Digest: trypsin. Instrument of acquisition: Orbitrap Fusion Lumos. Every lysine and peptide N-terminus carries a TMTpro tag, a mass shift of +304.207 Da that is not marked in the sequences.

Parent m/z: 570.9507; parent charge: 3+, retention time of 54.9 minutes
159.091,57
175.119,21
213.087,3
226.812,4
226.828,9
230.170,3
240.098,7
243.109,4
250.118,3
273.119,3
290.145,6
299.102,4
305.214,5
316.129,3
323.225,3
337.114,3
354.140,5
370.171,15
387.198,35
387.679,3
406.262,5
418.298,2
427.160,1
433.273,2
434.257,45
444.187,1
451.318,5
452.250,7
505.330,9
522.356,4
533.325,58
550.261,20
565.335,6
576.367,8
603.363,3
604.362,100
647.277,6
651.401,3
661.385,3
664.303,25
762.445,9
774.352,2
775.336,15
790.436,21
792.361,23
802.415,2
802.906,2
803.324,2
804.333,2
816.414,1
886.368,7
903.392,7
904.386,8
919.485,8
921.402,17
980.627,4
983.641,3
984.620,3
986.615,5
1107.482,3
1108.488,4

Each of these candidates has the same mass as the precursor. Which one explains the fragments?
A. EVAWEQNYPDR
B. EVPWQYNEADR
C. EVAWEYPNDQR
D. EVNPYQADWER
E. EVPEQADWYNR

Selected: A, EVAWEQNYPDR.

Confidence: confident, 99%
Fragment ions:
604.362	b3
533.325	b2
159.091	W immonium
434.257	b1
387.198	y3
664.303	y5
792.361	y6
790.436	b4
175.119	y1
550.261	y4
921.402	y7
370.171	y3-NH3
775.336	y6-NH3
762.445	a4
505.330	a2
919.485	b5
904.386	y7-NH3
576.367	a3
903.392	y7-H2O
647.277	y5-NH3
290.145	y2
305.214	intact tag
406.262	a1
1108.488	y8 13C
243.109	QN internal
1107.482	y8
213.087	PD internal
316.129	WE internal
387.679	y6-H2O^2
273.119	y2-NH3
774.352	y6-H2O
444.187	WEQ internal